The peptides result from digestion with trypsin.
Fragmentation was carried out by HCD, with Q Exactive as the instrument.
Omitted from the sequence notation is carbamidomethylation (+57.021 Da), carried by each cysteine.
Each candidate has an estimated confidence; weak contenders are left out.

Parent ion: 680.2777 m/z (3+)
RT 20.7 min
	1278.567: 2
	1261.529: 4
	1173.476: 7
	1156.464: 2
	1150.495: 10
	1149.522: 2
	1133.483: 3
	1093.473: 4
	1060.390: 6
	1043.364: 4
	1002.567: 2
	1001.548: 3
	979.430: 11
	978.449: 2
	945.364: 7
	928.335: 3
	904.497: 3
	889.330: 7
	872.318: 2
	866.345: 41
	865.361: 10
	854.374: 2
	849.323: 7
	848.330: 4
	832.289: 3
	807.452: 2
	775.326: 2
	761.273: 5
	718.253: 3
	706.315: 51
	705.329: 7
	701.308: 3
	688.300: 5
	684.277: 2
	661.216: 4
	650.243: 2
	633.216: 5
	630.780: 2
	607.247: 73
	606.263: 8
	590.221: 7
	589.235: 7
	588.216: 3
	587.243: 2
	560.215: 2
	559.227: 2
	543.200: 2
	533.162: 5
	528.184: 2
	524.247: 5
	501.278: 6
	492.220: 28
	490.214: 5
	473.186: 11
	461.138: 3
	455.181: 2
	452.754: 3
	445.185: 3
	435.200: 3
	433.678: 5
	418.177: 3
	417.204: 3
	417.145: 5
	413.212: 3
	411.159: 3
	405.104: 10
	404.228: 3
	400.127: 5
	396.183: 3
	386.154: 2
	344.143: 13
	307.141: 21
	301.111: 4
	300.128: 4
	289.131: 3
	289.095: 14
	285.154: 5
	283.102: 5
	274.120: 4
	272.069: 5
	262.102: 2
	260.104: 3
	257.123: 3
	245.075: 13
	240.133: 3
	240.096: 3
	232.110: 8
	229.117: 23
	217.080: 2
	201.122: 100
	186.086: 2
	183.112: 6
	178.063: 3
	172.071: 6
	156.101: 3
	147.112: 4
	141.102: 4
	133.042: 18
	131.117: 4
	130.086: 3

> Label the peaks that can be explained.
130.086 = y1-NH3; 133.042 = Imm-C(cam); 147.112 = y1; 172.071 = internal-GN; 186.086 = internal-QG; 201.122 = a2; 217.080 = internal-DE-CO; 229.117 = b2; 232.110 = internal-CV-CO; 245.075 = internal-DE; 257.123 = internal-QQ; 260.104 = internal-CV; 274.120 = internal-LC; 285.154 = internal-GNL; 289.095 = internal-CQ; 289.131 = y2-H2O; 300.128 = internal-QGN; 301.111 = internal-N[+0.9840]GQ; 307.141 = y2; 344.143 = b3; 405.104 = internal-DEC; 413.212 = internal-QGNL; 418.177 = y3-NH3; 433.678 = y7^2; 435.200 = y3; 445.185 = internal-GNLC; 473.186 = b4; 490.214 = y8^2; 492.220 = y4; 533.162 = internal-DECQ; 590.221 = y5-NH3; 607.247 = y5; 633.216 = b5; 706.315 = y6; 761.273 = b6; 849.323 = y7-NH3; 866.345 = y7; 889.330 = b7; 928.335 = b8-H2O; 979.430 = y8; 1043.364 = b9-NH3; 1060.390 = b9; 1093.473 = y9; 1150.495 = y10; 1173.476 = b10; 1261.529 = y11-NH3

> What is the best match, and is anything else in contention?
DIDECQQGNLCVN[+0.9840]GQCK
Reliability: very high, 99%

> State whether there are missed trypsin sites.
Count: 0.

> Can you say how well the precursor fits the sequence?
The mass error is -3.8 ppm, as the calculated m/z is 680.2803.

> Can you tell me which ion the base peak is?
The identity of the m/z 201.122 peak is a2: the first 2 residues (DI), charge 1+, minus CO.

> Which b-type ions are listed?
b2, b3, b4, b5, b6, b7, b9 and b10.